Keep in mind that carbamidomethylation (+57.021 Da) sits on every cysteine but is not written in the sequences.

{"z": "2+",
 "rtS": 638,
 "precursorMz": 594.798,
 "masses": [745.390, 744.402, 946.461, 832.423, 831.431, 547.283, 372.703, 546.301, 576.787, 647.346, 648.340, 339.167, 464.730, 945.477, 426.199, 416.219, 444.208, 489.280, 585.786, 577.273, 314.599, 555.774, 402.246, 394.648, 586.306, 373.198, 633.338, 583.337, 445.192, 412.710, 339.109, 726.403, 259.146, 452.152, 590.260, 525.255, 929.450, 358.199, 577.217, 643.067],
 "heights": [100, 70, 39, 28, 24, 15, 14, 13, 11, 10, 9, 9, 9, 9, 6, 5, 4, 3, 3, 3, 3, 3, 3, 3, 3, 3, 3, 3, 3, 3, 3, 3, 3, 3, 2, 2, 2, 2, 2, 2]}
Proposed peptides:
#1 EINSPTGSQVR picked at isotope +1 (leaning, 70%)
#2 EIN(deam)SPTGSQVR (doubtful, 15%)
The extra dalton could be deamidation or an isotope peak.
Protein match: PA14 domain-containing protein (DAPK24_018850, A0AAV5R1L6)
Position in protein: 163-173
Identified fragments, assuming the first: 339.167 = b3-H2O, 372.703 = y7(2+), 402.246 = y3, 416.219 = y8(2+), 426.199 = b4-H2O, 444.208 = b4, 464.730 = y9-NH3(2+), 489.280 = y4, 546.301 = y5, 585.786 = precursor-NH3(2+), 647.346 = y6, 744.402 = y7, 831.431 = y8, 945.477 = y9

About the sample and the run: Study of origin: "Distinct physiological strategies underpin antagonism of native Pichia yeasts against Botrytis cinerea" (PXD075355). Organisms in this study: Pichia kudriavzevii and Pichia kluyveri. Digest: trypsin. Instrument = timsTOF Pro.